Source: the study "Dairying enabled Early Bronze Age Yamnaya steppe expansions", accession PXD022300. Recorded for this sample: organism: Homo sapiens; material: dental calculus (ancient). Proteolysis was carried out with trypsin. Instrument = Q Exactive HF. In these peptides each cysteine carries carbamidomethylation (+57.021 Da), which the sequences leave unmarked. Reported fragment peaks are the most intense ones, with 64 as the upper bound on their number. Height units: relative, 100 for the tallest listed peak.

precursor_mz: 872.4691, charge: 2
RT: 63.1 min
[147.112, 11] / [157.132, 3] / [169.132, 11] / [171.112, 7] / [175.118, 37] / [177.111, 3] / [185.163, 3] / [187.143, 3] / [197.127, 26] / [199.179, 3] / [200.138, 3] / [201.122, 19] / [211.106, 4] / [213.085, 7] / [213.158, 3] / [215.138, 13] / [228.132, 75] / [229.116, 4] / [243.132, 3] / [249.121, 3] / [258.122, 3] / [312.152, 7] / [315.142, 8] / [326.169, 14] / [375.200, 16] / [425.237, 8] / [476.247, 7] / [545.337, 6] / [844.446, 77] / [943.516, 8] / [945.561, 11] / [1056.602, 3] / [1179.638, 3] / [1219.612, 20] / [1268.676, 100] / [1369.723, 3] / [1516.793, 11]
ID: VQFTPDLVPSDIVGTR (prob. 0.99)
Chemical formula: C78H126N20O25; Monoisotopic mass: 1742.9203 Da; Error: +1.9 ppm; Cleavages seen: 8 of 15; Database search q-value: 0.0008; Precursor neutral mass: 1742.924 Da
Matched peaks:
* 169.132 = int. VP-CO
* 175.118 = y1
* 185.163 = int. LV-CO
* 197.127 = int. VP
* 200.138 = a2
* 201.122 = int. DL-CO
* 211.106 = b2-NH3
* 213.085 = int. PD
* 213.158 = int. LV
* 228.132 = b2
* 229.116 = int. DL
* 249.121 = int. FT
* 326.169 = int. PDL
* 375.200 = b3
* 425.237 = int. PDLV
* 476.247 = b4
* 545.337 = y5
* 844.446 = y8
* 943.516 = y9
* 1056.602 = y10
* 1268.676 = y12
* 1369.723 = y13
* 1516.793 = y14